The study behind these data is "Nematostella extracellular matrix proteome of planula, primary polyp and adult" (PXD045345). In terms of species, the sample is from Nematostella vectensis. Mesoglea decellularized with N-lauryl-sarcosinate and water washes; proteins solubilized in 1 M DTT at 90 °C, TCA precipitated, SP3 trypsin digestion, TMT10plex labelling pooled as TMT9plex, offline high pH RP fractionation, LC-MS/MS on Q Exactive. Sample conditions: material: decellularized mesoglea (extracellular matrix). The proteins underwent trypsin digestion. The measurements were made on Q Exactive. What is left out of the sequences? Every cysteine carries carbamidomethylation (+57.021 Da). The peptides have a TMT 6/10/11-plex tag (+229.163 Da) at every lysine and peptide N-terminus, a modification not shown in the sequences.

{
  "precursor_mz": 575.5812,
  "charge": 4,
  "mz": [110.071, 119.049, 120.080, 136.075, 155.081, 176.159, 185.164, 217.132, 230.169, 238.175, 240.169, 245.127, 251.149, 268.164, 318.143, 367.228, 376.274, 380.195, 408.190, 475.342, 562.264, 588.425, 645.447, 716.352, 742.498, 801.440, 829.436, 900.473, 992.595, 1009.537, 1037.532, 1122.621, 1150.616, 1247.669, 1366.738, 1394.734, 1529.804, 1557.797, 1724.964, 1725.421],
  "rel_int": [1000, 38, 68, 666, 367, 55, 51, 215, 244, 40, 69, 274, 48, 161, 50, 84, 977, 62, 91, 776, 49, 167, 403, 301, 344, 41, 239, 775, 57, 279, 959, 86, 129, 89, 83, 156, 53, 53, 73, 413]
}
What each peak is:
* 376.274 = y(1) +K
* 475.342 = y(2) +V
* 238.175 = y(2)^2
* 588.425 = y(3) +L
* 645.447 = y(4) +G
* 742.498 = y(5) +P
* 367.228 = b(1) +H
* 716.352 = b(4) +YAD
* 829.436 = b(5) +L
* 900.473 = b(6) +A
* 1037.532 = b(7) +H
* 1150.616 = b(8) +L
* 1247.669 = b(9) +P
* 1394.734 = b(10) +F
* 1557.797 = b(11) +Y
* 801.440 = a(5)
* 1009.537 = a(7)
* 1122.621 = a(8)
* 1366.738 = a(10)
* 1529.804 = a(11)
* 155.081 = int(PG)
* 217.132 = int(PF-CO)
* 245.127 = int(PF)
* 251.149 = int(HL)
* 268.164 = int(PGL)
* 318.143 = int(YPG)
* 408.190 = int(PFY)
* 562.264 = int(PFYPG)
* 110.071 = imm. H
* 120.080 = imm. F
* 136.075 = imm. Y
* 230.169 = intact tag
Call: HYADLAHLPFYPGLVK
Confidence in the match: 99%
Competing matches: none
Modified residues: only the fixed ones
Error: +1.1 ppm
Matched intensity: 92%
Protein: nucleoside-diphosphate kinase (NEMVEDRAFT_v1g115087, A7SE67)
Organism: Nematostella vectensis
Residues whose order the peaks leave open: Y2-D4